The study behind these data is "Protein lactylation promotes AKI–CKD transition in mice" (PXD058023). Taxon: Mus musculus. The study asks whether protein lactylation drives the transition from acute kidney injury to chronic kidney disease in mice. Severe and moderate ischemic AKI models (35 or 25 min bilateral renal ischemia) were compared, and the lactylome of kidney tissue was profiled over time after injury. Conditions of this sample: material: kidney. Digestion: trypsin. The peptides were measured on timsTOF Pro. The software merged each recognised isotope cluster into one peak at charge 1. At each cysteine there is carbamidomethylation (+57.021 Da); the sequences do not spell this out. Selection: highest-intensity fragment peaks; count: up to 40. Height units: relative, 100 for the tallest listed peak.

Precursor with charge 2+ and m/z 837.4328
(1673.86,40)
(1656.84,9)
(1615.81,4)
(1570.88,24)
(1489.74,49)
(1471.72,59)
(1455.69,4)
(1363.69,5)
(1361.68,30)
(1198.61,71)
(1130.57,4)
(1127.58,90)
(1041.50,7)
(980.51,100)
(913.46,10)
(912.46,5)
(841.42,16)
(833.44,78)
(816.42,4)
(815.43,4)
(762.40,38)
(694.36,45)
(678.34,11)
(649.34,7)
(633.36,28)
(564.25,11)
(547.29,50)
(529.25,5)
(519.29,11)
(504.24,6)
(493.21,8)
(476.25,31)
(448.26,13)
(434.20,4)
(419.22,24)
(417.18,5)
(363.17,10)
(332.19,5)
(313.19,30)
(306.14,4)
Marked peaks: y(3) +ANK 332.19, y(4) +S 419.22, y(5) +K(+86.04) 633.36, y(6) +E 762.40, y(7) +A 833.44, y(8) +F 980.51, y(9) +F 1127.58, y(10) +A 1198.61, y(11) +Y 1361.68, y(12) +Q 1489.74, b(3) +ALQ 313.19, b(4) +Y 476.25, b(5) +A 547.29, b(6) +F 694.36, b(7) +F 841.42, b(8) +A 912.46, b(9) +E 1041.50, y(7)-H2O 815.43, y(7)-NH3 816.42, y(12)-H2O 1471.72, a(4) 448.26, a(5) 519.29, parent 1673.86, int QYA 363.17
Top candidate: ALQYAFFAEK(+86.04)SANK 0.90
Modified residues: hydroxyisobutyrylation on K10
Elemental formula: C78H116N18O23
Matched intensity: 87%
Cleavages seen: 10 of 13
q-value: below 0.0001
Protein: Peroxisomal bifunctional enzyme (Ehhadh, Q9DBM2)
Protein positions: 265-278
Taxon: Mus musculus
Measured neutral mass: 1672.851 Da
Residues whose order the peaks leave open: A1-L2, A12-K14